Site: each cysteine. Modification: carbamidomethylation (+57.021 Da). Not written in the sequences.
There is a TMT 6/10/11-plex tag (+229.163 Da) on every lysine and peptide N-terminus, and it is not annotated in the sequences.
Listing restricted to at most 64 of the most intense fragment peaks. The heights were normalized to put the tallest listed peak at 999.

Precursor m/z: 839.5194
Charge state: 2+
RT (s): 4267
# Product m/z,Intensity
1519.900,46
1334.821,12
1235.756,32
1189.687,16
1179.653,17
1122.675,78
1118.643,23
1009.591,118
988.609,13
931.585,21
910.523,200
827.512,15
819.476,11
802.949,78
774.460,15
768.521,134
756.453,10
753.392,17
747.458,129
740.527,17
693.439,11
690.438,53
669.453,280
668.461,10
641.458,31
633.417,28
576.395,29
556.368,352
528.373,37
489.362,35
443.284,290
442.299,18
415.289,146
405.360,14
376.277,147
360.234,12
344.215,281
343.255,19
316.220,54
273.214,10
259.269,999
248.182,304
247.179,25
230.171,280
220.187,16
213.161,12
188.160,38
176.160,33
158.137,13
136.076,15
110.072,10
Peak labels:
376.277: y1 +K
489.362: y2 +I
576.395: y3 +S
633.417: y4 +G
690.438: y5 +G
747.458: y6 +G
910.523: y7 +Y
1009.591: y8 +V
1122.675: y9 +L
1235.756: y10 +L
1334.821: y11 +V
344.215: b1 +N
443.284: b2 +V
556.368: b3 +L
669.453: b4 +L
768.521: b5 +V
931.585: b6 +Y
988.609: b7 +G
1189.687: b10 +GGS
316.220: a1
415.289: a2
528.373: a3
641.458: a4
740.527: a5
213.161: int. VL
136.076: immonium Y
230.171: cleaved tag
Plausible peptides:
- NVLLVYGGGSIK (prob. 0.99)
Monoisotopic mass: 1677.0231 Da | Precursor mass error: +0.7 ppm | Cleavages seen: 11 of 11 | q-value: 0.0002 | Observed mass: 1677.024 Da | Order taken from the database: none

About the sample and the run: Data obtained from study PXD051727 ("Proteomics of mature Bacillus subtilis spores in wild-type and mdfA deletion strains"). Sample: Bacillus subtilis PY79. Digested with trypsin. Data were collected on Orbitrap Fusion.